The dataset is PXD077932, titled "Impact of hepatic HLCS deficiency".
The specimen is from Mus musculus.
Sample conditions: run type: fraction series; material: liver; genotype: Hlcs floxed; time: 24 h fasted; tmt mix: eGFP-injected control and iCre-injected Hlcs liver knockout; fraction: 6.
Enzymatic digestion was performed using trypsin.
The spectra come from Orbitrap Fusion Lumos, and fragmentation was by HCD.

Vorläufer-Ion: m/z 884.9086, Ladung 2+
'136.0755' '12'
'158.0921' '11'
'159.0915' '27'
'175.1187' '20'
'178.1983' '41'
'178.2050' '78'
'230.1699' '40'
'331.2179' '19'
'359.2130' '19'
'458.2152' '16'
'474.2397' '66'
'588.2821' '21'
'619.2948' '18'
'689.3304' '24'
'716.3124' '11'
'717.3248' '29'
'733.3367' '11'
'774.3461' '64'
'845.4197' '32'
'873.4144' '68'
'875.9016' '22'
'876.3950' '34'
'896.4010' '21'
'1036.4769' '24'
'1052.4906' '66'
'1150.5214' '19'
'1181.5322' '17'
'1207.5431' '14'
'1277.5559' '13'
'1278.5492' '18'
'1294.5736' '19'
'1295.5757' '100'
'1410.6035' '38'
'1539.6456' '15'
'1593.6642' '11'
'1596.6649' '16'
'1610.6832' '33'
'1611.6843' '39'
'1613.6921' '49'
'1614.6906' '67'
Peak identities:
175.1187: y(1)
619.2948: y(6)
733.3367: y(7)
896.4010: y(8)
1052.4906: y(10)
1181.5322: y(11)
1295.5757: y(12)
1410.6035: y(13)
359.2130: b(1)
474.2397: b(2)
588.2821: b(3)
717.3248: b(4)
774.3461: b(5)
873.4144: b(6)
1036.4769: b(7)
1150.5214: b(8)
1207.5431: b(9)
1294.5736: b(10)
158.0921: y(1)-NH3
458.2152: y(4)-NH3
716.3124: y(7)-NH3
1278.5492: y(12)-NH3
1277.5559: b(10)-NH3
331.2179: a(1)
689.3304: a(4)
845.4197: a(6)
875.9016: prec-H2O++
876.3950: prec-NH3++
136.0755: imm(Y)
159.0915: imm(W)
230.1699: tag ion
Peptide call: [TMT6plex]-EDNEGVYNGSWGGR
Reliability: near certain, 99%
Mass error: +0.6 ppm; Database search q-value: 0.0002; Taxon: Mus musculus; Residues the ladder does not order: W11-G13